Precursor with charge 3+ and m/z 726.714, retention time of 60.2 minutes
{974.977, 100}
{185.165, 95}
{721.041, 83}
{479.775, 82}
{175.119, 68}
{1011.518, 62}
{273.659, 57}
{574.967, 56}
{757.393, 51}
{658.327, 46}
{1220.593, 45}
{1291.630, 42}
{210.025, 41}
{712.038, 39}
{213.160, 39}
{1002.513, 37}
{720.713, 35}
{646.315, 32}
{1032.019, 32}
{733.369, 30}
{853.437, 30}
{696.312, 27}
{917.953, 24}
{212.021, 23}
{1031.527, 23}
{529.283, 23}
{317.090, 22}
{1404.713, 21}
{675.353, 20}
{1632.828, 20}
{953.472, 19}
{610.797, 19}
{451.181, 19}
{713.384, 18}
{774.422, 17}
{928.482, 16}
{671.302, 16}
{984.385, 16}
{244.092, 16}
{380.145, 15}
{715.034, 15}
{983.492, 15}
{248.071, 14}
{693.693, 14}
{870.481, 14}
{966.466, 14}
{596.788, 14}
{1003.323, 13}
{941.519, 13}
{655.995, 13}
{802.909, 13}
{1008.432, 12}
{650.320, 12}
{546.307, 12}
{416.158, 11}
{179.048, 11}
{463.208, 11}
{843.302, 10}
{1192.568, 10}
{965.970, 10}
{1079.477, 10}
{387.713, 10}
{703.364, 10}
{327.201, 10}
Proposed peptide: VLNETRSQYEALVETNRR (confidence 99%)
PTMs: none
Chemical formula: C91H152N30O32
Monoisotopic mass: 2177.1189 Da
Explained intensity: 68%
Order not fixed by the main ion series: E4-R6, S7-Q8, Y9-E10, T15-R17
Labelled peaks:
974.977: y16-NH3++
185.165: a2
721.041: precursor-NH3+++
479.775: y8++
175.119: y1
273.659: y4++
757.393: y6-NH3
658.327: y5-NH3
1220.593: b10
1291.630: b11
213.160: b2
1002.513: b17++
720.713: precursor-H2O+++
646.315: b11++
733.369: y12++
853.437: y14-NH3++
917.953: y15-NH3++
1031.527: y17-NH3++
529.283: y4-NH3
1404.713: b12
675.353: y5
1632.828: b14
610.797: b10++
713.384: b6
774.422: y6
928.482: b8
244.092: int NE
983.492: y16++
693.693: y17+++
870.481: y7-NH3
941.519: y8-NH3
655.995: y16+++
802.909: y13-NH3++
546.307: y4
387.713: y6++
327.201: b3

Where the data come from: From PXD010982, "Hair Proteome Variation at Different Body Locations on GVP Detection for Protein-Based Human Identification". Organism(s): Homo sapiens. The study examines how the hair proteome varies between body locations (head, arm, pubic) and whether this affects detection of genetically variant peptides used for protein-based human identification. Single one-inch hairs from three individuals, four replicate hairs per body location, were analysed by bottom-up proteomics, including one replicate set prepared by protein/DNA co-extraction. Recorded for this sample: material: hair. Proteolytic enzyme: trypsin. Spectra were acquired by HCD fragmentation; the instrument was Q Exactive.